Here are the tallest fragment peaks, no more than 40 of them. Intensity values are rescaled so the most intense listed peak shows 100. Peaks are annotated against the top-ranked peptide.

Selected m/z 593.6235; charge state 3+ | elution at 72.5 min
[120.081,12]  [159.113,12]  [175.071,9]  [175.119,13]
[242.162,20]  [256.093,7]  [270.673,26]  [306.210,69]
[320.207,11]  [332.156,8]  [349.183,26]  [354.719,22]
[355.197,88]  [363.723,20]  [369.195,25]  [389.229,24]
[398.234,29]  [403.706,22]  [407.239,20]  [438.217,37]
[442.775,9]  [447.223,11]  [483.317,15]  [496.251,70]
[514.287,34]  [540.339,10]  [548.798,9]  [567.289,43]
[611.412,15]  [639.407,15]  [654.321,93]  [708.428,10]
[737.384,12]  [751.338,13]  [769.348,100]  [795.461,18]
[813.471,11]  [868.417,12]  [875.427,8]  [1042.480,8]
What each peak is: imm. F = 120.081 | internal-SS = 175.071 | y1 = 175.119 | b3-H3PO4^2+ = 242.162 | b4-H3PO4^2+ = 270.673 | b5-H3PO4^2+ = 320.207 | y3-NH3 = 332.156 | y3 = 349.183 | b6-H3PO4^2+ = 363.723 | b5^2+ = 369.195 | b6-H2O^2+ = 403.706 | b7-H3PO4^2+ = 407.239 | b7-H2O^2+ = 447.223 | b3-H3PO4 = 483.317 | y4 = 496.251 | b9-H3PO4^2+ = 514.287 | b4-H3PO4 = 540.339 | y5 = 567.289 | b5-H3PO4 = 639.407 | y6 = 654.321 | b5 = 737.384 | y7-H2O = 751.338 | y7 = 769.348 | b7-H3PO4 = 813.471 | y8 = 868.417 | y10 = 1042.480
Sequence: [+144.1021]-RLS[+79.9663]GVSSVDSAFSSR, near certain
Mods: an iTRAQ 4-plex tag on the N-terminus and phosphorylation on S3; Calculated monoisotopic mass: 1777.8482 Da; Error: +0.3 ppm; Explained intensity: 65%; Source protein: Receptor-interacting serine/threonine-protein kinase 4 (RIPK4, P57078); Protein positions: 418-432; Observed mass: 1777.849 Da; Stretches of unproven order: R1-V5

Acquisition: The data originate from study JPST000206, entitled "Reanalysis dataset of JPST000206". The sample was sourced from Homo sapiens. Digestion: trypsin. The instrument was LTQ Orbitrap Velos.